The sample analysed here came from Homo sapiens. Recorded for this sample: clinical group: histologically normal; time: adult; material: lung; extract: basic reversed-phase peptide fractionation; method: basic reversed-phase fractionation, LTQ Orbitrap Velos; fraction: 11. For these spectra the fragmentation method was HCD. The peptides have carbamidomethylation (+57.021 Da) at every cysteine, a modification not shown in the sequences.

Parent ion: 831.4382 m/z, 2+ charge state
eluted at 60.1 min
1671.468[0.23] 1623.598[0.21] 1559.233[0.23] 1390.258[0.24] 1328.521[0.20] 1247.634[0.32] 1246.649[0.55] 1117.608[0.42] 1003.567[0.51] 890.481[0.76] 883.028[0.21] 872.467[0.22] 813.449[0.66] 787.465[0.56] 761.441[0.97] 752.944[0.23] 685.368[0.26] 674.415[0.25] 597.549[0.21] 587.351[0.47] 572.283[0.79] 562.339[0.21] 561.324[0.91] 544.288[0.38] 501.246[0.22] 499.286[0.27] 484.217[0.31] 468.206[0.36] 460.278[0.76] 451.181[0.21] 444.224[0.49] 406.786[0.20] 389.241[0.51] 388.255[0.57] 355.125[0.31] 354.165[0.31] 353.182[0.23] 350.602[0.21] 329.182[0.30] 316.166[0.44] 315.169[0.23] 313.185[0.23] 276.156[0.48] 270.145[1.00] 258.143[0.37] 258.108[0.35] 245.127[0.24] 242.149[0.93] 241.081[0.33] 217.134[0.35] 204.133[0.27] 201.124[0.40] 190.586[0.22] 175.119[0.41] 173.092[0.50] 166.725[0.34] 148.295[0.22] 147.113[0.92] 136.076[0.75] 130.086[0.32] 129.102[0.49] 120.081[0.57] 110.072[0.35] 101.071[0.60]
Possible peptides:
  SSLQENLESLTALEK	very high
Chemical formula: C70H120N18O28 | Theoretical neutral mass: 1660.8519 Da | Stretches of unproven order: S1-Q4
Marked peaks:
1671.468[0.23] [?] 1623.598[0.21] [?] 1559.233[0.23] [?] 1390.258[0.24] [?] 1328.521[0.20] [?] 1247.634[0.32] [?] 1246.649[0.55] [y11] 1117.608[0.42] [y10] 1003.567[0.51] [y9] 890.481[0.76] [y8] 883.028[0.21] [?] 872.467[0.22] [y8-18] 813.449[0.66] [?] 787.465[0.56] [?] 761.441[0.97] [y7] 752.944[0.23] [?] 685.368[0.26] [?] 674.415[0.25] [y6] 597.549[0.21] [?] 587.351[0.47] [?] 572.283[0.79] [?] 562.339[0.21] [?] 561.324[0.91] [y5] 544.288[0.38] [?] 501.246[0.22] [?] 499.286[0.27] [?] 484.217[0.31] [?] 468.206[0.36] [?] 460.278[0.76] [y4] 451.181[0.21] [?] 444.224[0.49] [?] 406.786[0.20] [?] 389.241[0.51] [y3] 388.255[0.57] [?] 355.125[0.31] [?] 354.165[0.31] [?] 353.182[0.23] [?] 350.602[0.21] [?] 329.182[0.30] [internal SLQ] 316.166[0.44] [?] 315.169[0.23] [?] 313.185[0.23] [?] 276.156[0.48] [y2] 270.145[1.00] [b3-18] 258.143[0.37] [y2-18] 258.108[0.35] [?] 245.127[0.24] [?] 242.149[0.93] [?] 241.081[0.33] [?] 217.134[0.35] [?] 204.133[0.27] [?] 201.124[0.40] [?] 190.586[0.22] [?] 175.119[0.41] [?] 173.092[0.50] [?] 166.725[0.34] [?] 148.295[0.22] [?] 147.113[0.92] [y1] 136.076[0.75] [?] 130.086[0.32] [y1-17] 129.102[0.49] [y1-18] 120.081[0.57] [?] 110.072[0.35] [?] 101.071[0.60] [imm. Q]